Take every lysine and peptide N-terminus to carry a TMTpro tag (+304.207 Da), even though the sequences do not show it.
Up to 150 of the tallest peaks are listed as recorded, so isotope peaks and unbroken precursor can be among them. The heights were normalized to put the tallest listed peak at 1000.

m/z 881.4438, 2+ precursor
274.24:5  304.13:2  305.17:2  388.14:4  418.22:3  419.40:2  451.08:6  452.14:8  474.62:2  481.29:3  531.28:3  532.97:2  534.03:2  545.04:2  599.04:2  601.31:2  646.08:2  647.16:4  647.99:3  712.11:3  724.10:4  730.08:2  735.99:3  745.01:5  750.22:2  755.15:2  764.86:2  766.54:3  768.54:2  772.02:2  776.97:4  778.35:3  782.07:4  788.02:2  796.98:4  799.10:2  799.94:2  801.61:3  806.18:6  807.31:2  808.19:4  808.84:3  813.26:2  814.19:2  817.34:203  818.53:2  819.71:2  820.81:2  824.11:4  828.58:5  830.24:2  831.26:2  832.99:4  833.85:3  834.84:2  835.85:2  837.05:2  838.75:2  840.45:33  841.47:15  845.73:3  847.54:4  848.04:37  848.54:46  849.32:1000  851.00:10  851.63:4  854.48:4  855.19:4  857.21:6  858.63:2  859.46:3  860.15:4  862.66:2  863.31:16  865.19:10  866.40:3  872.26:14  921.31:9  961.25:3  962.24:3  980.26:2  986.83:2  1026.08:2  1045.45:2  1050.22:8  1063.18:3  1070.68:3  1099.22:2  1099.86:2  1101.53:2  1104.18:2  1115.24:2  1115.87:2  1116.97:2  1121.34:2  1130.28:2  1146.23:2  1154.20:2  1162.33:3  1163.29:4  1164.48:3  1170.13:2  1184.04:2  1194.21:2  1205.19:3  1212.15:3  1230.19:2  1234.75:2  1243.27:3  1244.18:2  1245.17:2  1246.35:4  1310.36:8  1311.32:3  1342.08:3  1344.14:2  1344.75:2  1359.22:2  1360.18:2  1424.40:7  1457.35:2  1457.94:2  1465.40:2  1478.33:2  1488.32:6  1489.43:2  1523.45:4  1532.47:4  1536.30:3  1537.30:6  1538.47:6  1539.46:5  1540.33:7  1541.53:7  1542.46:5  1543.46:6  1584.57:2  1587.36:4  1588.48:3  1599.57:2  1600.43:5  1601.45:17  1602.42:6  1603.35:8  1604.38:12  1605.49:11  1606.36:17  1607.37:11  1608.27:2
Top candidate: M(+15.99)FLENGSIM(+15.99)EVR
Match probability: 0.60
Fragment annotation: nothing assigned

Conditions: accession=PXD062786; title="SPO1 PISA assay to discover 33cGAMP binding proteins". Organism of origin: Bacillus phage SPO1. The study asks which proteins in Bacillus phage SPO1-infected cell lysate bind the bacterial immune signal 3′3′-cGAMP, as part of discovering the anti-CBASS protein Acb4. Lysates were incubated with buffer, 3′3′-cGAMP or 3′3′-cGG, heated across a temperature gradient, and the soluble proteins were compared by TMT-multiplexed proteome integral solubility alteration (PISA) proteomics. Infected lysate plus ligand (200 µM) heated 48–58 °C; soluble fraction reduced, alkylated, precipitated, trypsin/LysC digested, TMTpro 16-plex labelled, pooled, high-pH fractionated (6); Orbitrap Eclipse with FAIMS, 180-min nanoLC, SPS-MS3 quantification. The sample: material: phage-infected cell lysate; extract: soluble protein after heat treatment (PISA); multiplexed conditions: buffer control, 3′3′-cGAMP 200 µM, 3′3′-cGG 200 µM; heat gradient 48–58 °C. Digestion protease: trypsin. The measurements used Orbitrap Eclipse as the mass spectrometer and CID for fragmentation. Expect fragment mass errors of up to 0.5 m/z.